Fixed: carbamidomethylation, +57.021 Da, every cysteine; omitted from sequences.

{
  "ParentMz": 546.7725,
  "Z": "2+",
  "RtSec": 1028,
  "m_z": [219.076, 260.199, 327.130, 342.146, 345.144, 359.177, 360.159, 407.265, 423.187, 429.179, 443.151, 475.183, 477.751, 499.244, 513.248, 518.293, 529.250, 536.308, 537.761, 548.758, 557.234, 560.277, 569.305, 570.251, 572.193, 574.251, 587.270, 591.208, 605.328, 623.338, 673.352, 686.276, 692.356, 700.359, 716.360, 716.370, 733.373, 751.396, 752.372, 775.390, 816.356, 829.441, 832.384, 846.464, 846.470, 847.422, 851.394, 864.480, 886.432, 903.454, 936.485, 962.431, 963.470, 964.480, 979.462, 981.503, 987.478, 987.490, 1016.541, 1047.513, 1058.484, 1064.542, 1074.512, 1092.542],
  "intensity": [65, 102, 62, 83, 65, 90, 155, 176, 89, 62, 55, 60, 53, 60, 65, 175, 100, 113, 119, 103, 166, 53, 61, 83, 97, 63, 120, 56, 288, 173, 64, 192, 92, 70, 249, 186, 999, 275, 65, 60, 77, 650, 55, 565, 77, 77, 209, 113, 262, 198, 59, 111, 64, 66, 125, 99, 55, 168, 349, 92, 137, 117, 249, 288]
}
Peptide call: N(-17.03)MLQSEFIK
Chance of being right: 0.75
Alternatives: none of these - 0.25
Observed mass: 1091.530 Da
Peak labels: y2+ = 260.199; y3+ = 407.265; y4+ = 536.308; y5+ = 623.338; y6+ = 751.396; y7+ = 864.480; b3+ = 342.146; b5+ = 557.234; b6+ = 686.276; y4-H2O+ = 518.293; y5-H2O+ = 605.328; y7-H2O+ = 846.470; precursor-H2O++ = 537.761; precursor+ = 1092.542

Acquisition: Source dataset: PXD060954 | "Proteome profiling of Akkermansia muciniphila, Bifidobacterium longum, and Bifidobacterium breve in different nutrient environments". In terms of species, the sample is from Akkermansia muciniphila ATCC BAA-835. Conditions of this sample: strain: ATCC BAA-835; treatment: monoculture; medium: BHI base medium; material: cell pellet; time: 24 h. Digestion of the proteins employed trypsin. Run on timsTOF Pro.